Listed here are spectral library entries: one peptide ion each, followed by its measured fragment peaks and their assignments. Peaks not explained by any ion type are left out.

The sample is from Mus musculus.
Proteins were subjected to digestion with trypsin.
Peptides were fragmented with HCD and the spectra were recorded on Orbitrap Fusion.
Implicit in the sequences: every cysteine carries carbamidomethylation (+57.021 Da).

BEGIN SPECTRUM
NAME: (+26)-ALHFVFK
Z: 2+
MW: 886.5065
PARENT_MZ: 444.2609
[98.060,5] <b(1)>
[110.071,80] <immonium H>
[120.080,95] <immonium F>
[129.102,47] <y(1)-H2O>
[130.086,35] <y(1)-NH3>
[147.112,49] <y(1)>
[183.149,100] <a(2)>
[211.145,7] <b(2)>
[276.170,8] <y(2)-H2O>
[294.182,37] <y(2)>
[339.197,8] <y(5)++>
[348.204,63] <b(3)>
[384.206,26] <internal HFV>
[393.252,13] <y(3)>
[495.273,26] <b(4)>
[531.276,6] <internal HFVF>
[540.321,12] <y(4)>
[677.380,10] <y(5)>
END SPECTRUM
Estimated confidence: 85%

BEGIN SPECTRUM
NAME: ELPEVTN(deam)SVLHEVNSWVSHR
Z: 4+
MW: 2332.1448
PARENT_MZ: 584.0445
[159.091,62] <immonium W>
[173.128,11] <internal VT-CO>
[175.118,36] <y(1)>
[183.113,16] <internal VT-H2O>
[199.108,46] <internal PE-CO>
[200.109,11] <y(3)++>
[201.123,33] <internal VT>
[215.139,85] <a(2)>
[227.102,93] <internal PE>
[239.114,9] <internal HE-CO>
[243.133,10] <b(2)>
[249.644,8] <y(4)++>
[251.149,6] <internal LH>
[267.109,10] <internal HE>
[312.172,12] <y(2)>
[326.170,29] <internal PEV>
[382.180,8] <y(3)-NH3>
[399.209,100] <y(3)>
[427.216,8] <internal PEVT>
[498.276,85] <y(4)>
[625.802,23] <y(10)++>
[629.277,5] <internal PEVTN(deam)S>
[682.341,15] <y(11)++>
[684.349,25] <y(5)>
[753.379,5] <y(6)-H2O>
[766.381,5] <y(13)-H2O++>
[771.383,14] <y(6)>
[775.386,13] <y(13)++>
[775.890,16] <y(13)++ iso1>
[824.402,7] <y(14)-NH3++>
[832.906,16] <y(14)++>
[868.417,6] <y(7)-NH3>
[874.910,6] <y(15)-NH3++>
[883.429,24] <y(15)++>
[885.427,27] <y(7)>
[932.959,8] <y(16)++>
[984.493,27] <y(8)>
[997.478,7] <y(17)++>
[1095.532,5] <y(9)-H2O>
[1096.511,6] <y(9)-NH3>
[1113.532,34] <y(9)>
[1250.586,23] <y(10)>
[1363.682,7] <y(11)>
END SPECTRUM
Estimated confidence: 90%

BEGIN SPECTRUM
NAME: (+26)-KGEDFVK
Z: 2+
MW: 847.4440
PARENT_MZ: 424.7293
[101.106,2] <immonium K>
[102.054,3] <immonium E>
[120.079,37] <immonium F>
[127.122,8] <a(1)>
[129.101,58] <y(1)-H2O>
[130.085,60] <y(1)-NH3>
[147.111,58] <y(1)>
[155.117,15] <b(1)>
[187.070,2] <internal GE>
[195.112,6] <b(2)-NH3>
[212.139,4] <b(2)>
[228.170,2] <y(2)-H2O>
[235.107,4] <internal DF-CO>
[245.078,2] <internal ED>
[246.180,10] <y(2)>
[263.101,2] <internal DF>
[302.098,9] <internal GED>
[313.184,2] <a(3)>
[323.170,2] <b(3)-H2O>
[324.155,6] <b(3)-NH3>
[341.181,15] <b(3)>
[393.249,5] <y(3)>
[416.216,7] <prec-NH3++>
[438.199,5] <b(4)-H2O>
[439.182,100] <b(4)-NH3>
[449.168,3] <internal GEDF>
[456.208,36] <b(4)>
[508.277,3] <y(4)>
[575.282,15] <a(5)>
[585.269,3] <b(5)-H2O>
[586.251,42] <b(5)-NH3>
[603.277,18] <b(5)>
[685.322,3] <b(6)-NH3>
[694.341,5] <y(6)>
[702.350,2] <b(6)>
END SPECTRUM
Estimated confidence: 90%